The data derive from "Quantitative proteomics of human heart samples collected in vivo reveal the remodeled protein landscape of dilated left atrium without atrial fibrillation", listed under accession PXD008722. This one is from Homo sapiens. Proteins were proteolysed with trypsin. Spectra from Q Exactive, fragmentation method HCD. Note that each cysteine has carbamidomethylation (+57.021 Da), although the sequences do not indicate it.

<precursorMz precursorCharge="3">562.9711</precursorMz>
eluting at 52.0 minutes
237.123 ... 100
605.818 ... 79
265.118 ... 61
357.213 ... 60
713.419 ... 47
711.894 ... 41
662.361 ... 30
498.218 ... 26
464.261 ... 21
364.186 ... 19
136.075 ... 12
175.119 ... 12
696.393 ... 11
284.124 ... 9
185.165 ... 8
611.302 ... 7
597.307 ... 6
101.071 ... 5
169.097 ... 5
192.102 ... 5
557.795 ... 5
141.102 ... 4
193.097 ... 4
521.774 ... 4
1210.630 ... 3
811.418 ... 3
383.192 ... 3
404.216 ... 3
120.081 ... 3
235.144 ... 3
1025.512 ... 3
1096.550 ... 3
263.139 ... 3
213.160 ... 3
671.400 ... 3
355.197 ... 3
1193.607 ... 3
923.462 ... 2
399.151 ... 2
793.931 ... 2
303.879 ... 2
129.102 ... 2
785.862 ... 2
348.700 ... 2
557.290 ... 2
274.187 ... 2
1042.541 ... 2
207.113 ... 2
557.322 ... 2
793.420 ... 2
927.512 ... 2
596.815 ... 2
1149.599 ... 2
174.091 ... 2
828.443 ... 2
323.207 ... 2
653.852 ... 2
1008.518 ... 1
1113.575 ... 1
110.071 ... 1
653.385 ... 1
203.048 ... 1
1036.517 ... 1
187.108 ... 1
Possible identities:
1. TYVLPADVDPWRVR, probability 99%
PTMs: none
Monoisotopic mass: 1685.8889 Da
Error: +1.5 ppm
Explained intensity: 90%
Backbone bonds with an ion: 11 of 13
Protein: Heat shock protein beta-2 (HSPB2, Q16082)
Species: Homo sapiens
Measured neutral mass: 1685.891 Da
Order not shown by the fragments: P10-R12
Assigned peaks: y1 (175.12), y2 (274.19), y5 (713.42), y5^2 (357.21), y6 (828.44), y7 (927.51), y7^2 (464.26), y8 (1042.54), y8^2 (521.77), y9 (1113.58), y9^2 (557.29), y10 (1210.63), y10^2 (605.82), y11^2 (662.36), y12^2 (711.89), y13^2 (793.42), b2 (265.12), b3 (364.19), y5-NH3 (696.39), y5-NH3^2 (348.70), y6-NH3 (811.42), y8-NH3 (1025.51), y9-NH3 (1096.55), y10-NH3 (1193.61), y10-H2O^2 (596.82), y10-NH3^2 (597.31), y11-NH3^2 (653.85), a2 (237.12), internal PA-CO (141.10), internal PA (169.10), internal VL-CO (185.17), internal VL (213.16), internal YV-CO (235.14), internal YV (263.14), internal PAD (284.12), internal PADV (383.19), internal PADVD (498.22), imm Y (136.08)